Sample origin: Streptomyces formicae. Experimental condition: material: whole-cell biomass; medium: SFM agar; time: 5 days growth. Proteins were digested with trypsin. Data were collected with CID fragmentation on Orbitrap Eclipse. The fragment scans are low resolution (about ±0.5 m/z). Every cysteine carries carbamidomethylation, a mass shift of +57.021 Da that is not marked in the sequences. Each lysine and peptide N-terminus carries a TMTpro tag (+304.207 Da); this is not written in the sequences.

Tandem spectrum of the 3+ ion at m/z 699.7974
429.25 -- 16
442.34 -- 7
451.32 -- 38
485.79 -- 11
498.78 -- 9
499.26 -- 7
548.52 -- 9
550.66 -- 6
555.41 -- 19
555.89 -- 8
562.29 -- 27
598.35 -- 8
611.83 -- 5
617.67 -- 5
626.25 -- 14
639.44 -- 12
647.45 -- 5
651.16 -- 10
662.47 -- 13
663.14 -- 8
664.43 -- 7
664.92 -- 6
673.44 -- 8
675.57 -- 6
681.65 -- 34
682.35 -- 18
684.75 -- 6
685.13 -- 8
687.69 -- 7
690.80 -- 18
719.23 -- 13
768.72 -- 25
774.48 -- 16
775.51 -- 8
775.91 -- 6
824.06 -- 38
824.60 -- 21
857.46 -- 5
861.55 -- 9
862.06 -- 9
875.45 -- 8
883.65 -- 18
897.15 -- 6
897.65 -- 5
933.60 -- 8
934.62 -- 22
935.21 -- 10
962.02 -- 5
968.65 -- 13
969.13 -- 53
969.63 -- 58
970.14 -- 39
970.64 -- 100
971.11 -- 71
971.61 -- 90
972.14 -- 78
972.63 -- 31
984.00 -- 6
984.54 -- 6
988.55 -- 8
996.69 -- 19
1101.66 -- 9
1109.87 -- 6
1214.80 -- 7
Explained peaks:
429.25 b2-H2O or b6-H2O++
451.32 y1
485.79 b7-H2O++
498.78 y3++
555.41 y4++
562.29 b3
647.45 a4
662.47 y6++
768.72 y8++
774.48 b5
775.51 b5 iso1
824.06 b10++
857.46 b6-H2O
861.55 y10++
875.45 b6
883.65 y2
970.64 b7-H2O
988.55 b7
996.69 y3
1101.66 b8
1109.87 y4
1214.80 b9
Leading candidate: AADLVTLLLKK, 0.99
Modified residues: only the fixed ones
Formula: C79[13C]21H176N16[15N]6O24
Error: -2.4 ppm
Order taken from the database: A2-D3, L4-V5